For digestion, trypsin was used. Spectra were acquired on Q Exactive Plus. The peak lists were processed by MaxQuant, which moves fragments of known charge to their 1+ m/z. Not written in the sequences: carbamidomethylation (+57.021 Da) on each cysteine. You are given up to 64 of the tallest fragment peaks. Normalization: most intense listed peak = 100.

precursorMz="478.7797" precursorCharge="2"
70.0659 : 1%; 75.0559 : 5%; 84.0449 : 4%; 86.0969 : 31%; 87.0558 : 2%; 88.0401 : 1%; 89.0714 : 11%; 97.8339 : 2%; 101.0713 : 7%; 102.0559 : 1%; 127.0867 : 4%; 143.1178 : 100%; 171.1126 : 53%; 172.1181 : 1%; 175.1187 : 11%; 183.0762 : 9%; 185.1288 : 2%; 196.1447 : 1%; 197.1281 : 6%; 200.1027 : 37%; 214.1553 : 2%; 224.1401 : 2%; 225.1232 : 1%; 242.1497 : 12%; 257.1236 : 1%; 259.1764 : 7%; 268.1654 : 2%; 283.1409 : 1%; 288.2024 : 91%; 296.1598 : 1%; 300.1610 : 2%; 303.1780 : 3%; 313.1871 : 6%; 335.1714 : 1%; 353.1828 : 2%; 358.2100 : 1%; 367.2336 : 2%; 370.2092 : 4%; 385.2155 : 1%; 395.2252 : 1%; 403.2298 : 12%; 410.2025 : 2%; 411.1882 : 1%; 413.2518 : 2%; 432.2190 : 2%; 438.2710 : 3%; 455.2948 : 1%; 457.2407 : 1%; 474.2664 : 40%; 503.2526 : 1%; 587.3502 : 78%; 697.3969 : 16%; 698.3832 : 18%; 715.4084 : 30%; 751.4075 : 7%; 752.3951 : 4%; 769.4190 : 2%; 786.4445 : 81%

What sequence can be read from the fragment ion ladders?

A neutral mass of 955.545 Da follows from the precursor at m/z 478.7797 with charge 2+.

Beginning at water plus a proton (19.018), read the y ions from the C-terminus:
y1 175.1187: +156.1009 = R
y2 288.2024: +113.0837 = L/I
y3 403.2298: +115.0274 = D
y4 474.2664: +71.0366 = A
y5 587.3502: +113.0838 = L/I
y6 715.4084: +128.0582 = Q
y7 786.4445: +71.0361 = A
Difference between MH+ and the last y ion: 170.11 = a gap consistent with A + V, or G + L/I

With a proton (1.007) as the starting point, the b ladder from the N-terminus reads:
b2 171.1126: +170.1053 = a gap consistent with A + V, or G + L/I
b3 242.1497: +71.0371 = A
b4 370.2092: +128.0595 = Q

From these steps alone: {170.1053}AQLADLR. L is written for L/I.

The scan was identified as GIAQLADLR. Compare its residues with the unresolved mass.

Gap 170.1053 -> GI (170.106)
Total: 955.545 Da calculated, 955.545 Da from the precursor.

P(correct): 99%
Fragment annotation: 84.0449 [imm(Q-NH3)] | 86.0969 [imm(L/I)] | 88.0401 [imm(D)] | 101.0713 [imm(Q)] | 143.1178 [a2] | 171.1126 [b2] | 172.1181 [b2+i] | 175.1187 [y1] | 185.1288 [internal IA] | 200.1027 [internal AQ] | 214.1553 [a3] | 224.1401 [b3-H2O] | 242.1497 [b3] | 288.2024 [y2] | 313.1871 [internal IAQ] | 353.1828 [b4-NH3] | 358.2100 [y6^2] | 370.2092 [b4] | 385.2155 [y3-H2O] | 403.2298 [y3] | 457.2407 [y4-NH3] | 474.2664 [y4] | 587.3502 [y5] | 697.3969 [y6-H2O] | 698.3832 [y6-NH3] | 715.4084 [y6] | 769.4190 [y7-NH3] | 786.4445 [y7]